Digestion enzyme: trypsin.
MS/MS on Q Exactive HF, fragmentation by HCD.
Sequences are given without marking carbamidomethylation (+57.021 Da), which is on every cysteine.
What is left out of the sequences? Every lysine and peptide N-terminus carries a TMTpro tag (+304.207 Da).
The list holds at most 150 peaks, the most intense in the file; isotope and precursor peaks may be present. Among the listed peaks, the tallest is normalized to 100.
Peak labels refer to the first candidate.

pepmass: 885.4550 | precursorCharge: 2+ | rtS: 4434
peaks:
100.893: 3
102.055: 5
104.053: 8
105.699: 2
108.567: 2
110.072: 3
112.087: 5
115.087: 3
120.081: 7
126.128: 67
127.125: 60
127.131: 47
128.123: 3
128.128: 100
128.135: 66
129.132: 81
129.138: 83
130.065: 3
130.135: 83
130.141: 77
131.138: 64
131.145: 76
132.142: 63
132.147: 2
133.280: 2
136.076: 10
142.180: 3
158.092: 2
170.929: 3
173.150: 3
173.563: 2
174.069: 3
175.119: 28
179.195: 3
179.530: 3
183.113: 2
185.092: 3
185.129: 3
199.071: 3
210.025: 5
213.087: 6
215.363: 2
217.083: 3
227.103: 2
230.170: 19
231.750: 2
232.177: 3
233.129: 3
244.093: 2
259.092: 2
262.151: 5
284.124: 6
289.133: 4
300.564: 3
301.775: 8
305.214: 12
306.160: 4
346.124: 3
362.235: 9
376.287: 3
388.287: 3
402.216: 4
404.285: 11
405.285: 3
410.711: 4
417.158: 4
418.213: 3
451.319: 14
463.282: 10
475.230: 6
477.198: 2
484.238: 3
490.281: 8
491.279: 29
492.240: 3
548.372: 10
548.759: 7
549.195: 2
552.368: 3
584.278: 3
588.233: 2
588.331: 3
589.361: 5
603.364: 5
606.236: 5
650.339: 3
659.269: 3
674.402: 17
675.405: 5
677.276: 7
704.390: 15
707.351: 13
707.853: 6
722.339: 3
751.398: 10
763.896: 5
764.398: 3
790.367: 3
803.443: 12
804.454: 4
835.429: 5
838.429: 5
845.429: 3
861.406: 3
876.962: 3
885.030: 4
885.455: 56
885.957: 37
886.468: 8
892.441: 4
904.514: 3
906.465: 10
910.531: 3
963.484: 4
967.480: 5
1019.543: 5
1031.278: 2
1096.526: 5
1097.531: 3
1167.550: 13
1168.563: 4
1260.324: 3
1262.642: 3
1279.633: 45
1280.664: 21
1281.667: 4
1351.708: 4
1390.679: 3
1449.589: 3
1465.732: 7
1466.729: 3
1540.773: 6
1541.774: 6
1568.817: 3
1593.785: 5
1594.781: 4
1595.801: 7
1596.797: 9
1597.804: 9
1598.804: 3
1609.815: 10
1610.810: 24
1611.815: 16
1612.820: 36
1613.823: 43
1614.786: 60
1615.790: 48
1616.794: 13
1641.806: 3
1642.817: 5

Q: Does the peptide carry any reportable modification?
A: The answer is no.

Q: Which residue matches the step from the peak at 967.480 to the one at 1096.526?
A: Taking the difference yields 129.046, in agreement with glutamate (E), residue mass 129.043.

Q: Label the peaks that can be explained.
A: y1 +R (175.119) | y2 +M (306.160) | y4 +AL (490.281) | y5 +I (603.364) | y6 +A (674.402) | y7 +E (803.443) | y11 (1279.633) | b1 +G (362.235) | b2 +E (491.279) | b3 +P (588.331) | b4 +Y (751.398) | b5 +S (838.429) | b6 +E (967.480) | b7 +E (1096.526) | b8 +A (1167.550) | b12 (1595.801) | y1-NH3 (158.092) | y2-NH3 (289.133) | y3-NH3 (402.216) | y12-H2O (1390.679) | b9-H2O (1262.642) | a2 (463.282) | precursor 2+ (885.455) | int. SEE (346.124) | int. EPYS (477.198) | int. PYSEEA (677.276) | imm. E (102.055) | imm. M (104.053) | imm. R-NH3 (112.087) | imm. Y (136.076) | tag ion (305.214) | tag reporter (126.128) | tag reporter (127.125) | tag reporter (127.131) | tag reporter (128.123) | tag reporter (128.128) | tag reporter (128.135) | tag reporter (129.132) | tag reporter (129.138) | tag reporter (130.135) | tag reporter (130.141) | tag reporter (131.138) | tag reporter (131.145) | tag reporter (132.142) | tag reporter (132.147) | y6 isotope (675.405) | precursor 2+ isotope (885.957) | b7 isotope (1097.531) | b8 isotope (1168.563) | b12 isotope (1596.797) | b12 2nd isotope (1597.804) | b12 3rd isotope (1598.804)

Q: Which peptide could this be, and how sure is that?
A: GEPYSEEAIALMR
Conf.: 99%

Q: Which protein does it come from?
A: Ribonuclease TUDOR 2 (TSN2, Q9FLT0), residues 621 to 633; number of other genes with the same peptide: 1.

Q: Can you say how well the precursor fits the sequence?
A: The calculated m/z is 885.4568, so the error is -2.0 ppm.

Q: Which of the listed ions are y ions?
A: y1, y2, y4, y5, y6, y7 and y11.

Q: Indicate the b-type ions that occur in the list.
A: b1, b2, b3, b4, b5, b6, b7, b8 and b12.